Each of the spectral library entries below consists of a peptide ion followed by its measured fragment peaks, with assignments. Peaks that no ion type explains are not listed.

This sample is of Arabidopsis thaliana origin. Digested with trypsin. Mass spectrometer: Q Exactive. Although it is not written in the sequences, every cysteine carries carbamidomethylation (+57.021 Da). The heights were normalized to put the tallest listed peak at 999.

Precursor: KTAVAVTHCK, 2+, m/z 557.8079
1) (129.103,999) = y1-H2O
2) (130.087,133) = y1-NH3
3) (147.114,320) = y1
4) (230.151,80) = b2
5) (307.145,204) = y2
6) (444.206,140) = y3
7) (545.252,201) = y4
8) (644.324,123) = y5
9) (715.359,270) = y6
10) (814.430,147) = y7
11) (885.468,299) = y8
12) (986.513,291) = y9
Probability correct: 99%

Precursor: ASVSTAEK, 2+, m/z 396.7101
1) (129.103,772) = y1-H2O
2) (130.087,315) = y1-NH3
3) (131.082,426) = a2
4) (147.114,362) = y1
5) (159.078,333) = b2
6) (159.114,294) = internal-SV-CO
7) (187.108,130) = internal-SV
8) (201.088,75) = internal-AE
9) (240.136,180) = b3-H2O
10) (258.145,258) = b3
11) (276.161,304) = y2
12) (347.196,271) = y3
13) (389.167,123) = internal-STAE
14) (448.239,232) = y4
15) (517.253,410) = b6
16) (535.275,999) = y5
17) (634.346,552) = y6
18) (721.377,344) = y7
Probability correct: 99%

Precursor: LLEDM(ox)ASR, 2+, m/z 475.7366
1) (158.093,205) = y1-NH3
2) (175.120,929) = y1
3) (199.181,835) = a2
4) (227.177,187) = b2
5) (333.193,189) = y3
6) (416.227,224) = y4-CH4SO
7) (480.228,140) = y4
8) (531.255,243) = y5-CH4SO
9) (595.251,308) = y5
10) (660.300,999) = y6-CH4SO
11) (724.296,724) = y6
12) (773.387,254) = y7-CH4SO
13) (837.382,219) = y7
Probability correct: 99%

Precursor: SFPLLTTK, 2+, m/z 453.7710
1) (120.082,405) = immonium F
2) (129.103,235) = y1-H2O
3) (130.087,100) = y1-NH3
4) (147.114,174) = y1
5) (183.151,203) = internal-PL-CO
6) (207.114,999) = a2
7) (211.145,204) = internal-PL
8) (235.108,85) = b2
9) (248.161,83) = y2
10) (324.230,77) = internal-PLL
11) (336.720,205) = y6 2+
12) (349.209,153) = y3
13) (425.276,58) = internal-PLLT
14) (444.285,20) = y4-H2O
15) (462.296,179) = y4
16) (575.380,137) = y5
17) (654.415,25) = y6-H2O
18) (672.435,409) = y6
Probability correct: 99%